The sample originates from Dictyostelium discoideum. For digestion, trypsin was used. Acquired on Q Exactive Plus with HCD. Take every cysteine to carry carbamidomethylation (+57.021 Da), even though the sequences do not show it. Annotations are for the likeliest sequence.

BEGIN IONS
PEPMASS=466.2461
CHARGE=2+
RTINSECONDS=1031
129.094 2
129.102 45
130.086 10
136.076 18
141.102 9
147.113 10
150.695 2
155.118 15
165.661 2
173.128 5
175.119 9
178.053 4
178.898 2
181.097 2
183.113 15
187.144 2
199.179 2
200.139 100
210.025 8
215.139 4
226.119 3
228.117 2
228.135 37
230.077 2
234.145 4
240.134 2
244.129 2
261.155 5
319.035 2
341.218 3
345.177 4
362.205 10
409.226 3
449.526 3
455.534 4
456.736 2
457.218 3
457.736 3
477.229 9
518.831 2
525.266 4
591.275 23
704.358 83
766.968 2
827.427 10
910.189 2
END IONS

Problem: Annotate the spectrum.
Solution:
129.102	y1-H2O
130.086	y1-NH3
147.113	y1
200.139	a2
228.135	b2
230.077	internal ND
244.129	y2-NH3
261.155	y2
341.218	b3
345.177	y3-NH3
362.205	y3
409.226	y7++
457.736	parent-NH3++
477.229	y4
591.275	y5
704.358	y6

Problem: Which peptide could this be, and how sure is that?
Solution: NIINDTNK
Confidence: almost certain, 99%